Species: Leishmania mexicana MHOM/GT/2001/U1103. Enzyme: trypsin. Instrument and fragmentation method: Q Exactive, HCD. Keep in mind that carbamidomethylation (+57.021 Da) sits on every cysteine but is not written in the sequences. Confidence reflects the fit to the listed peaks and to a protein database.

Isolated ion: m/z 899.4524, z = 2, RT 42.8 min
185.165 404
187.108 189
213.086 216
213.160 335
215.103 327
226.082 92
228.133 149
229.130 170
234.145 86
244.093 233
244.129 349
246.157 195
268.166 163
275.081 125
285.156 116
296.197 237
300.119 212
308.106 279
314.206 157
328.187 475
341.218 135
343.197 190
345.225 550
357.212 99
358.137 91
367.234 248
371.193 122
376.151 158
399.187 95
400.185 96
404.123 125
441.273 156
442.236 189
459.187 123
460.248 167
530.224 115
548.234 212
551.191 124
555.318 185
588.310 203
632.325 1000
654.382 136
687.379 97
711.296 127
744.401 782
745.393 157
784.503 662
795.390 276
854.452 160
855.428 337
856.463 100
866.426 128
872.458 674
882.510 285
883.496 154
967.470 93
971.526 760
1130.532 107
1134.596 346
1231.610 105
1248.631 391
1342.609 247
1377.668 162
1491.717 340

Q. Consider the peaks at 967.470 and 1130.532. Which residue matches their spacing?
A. Peak-to-peak difference 163.062; matches tyrosine (Y), residue mass 163.063.

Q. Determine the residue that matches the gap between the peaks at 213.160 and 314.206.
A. Peak-to-peak difference 101.046; matches threonine (T), residue mass 101.048.

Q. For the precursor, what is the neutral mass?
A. Result 1796.890 Da; calc: (m/z − 1.00728) × 2.

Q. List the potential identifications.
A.
1. VITAAPDYTAYPSDVSK (99%)

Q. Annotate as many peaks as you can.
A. y6 (632.325), a2 (185.165), int(TAA) (244.129), b2 (213.160), y7 (795.390), b4-H2O (367.234), y12 (1342.609), b3-H2O (296.197), int(PSD) (300.119), int(PDYTA) (548.234), int(PDY) (376.151), b3 (314.206), y8 (866.426), int(PDYTAY) (711.296), y10 (1130.532), int(ITAA) (357.212), int(PSDV) (399.187), y9 (967.470), y2 (234.145)

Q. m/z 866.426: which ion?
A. That peak, m/z 866.426, is y8: the last 8 residues (AYPSDVSK), charge 1+.

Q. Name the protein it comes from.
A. Uncharacterized protein (LMXM_16_1420, E9AQV4), residues 27 to 43.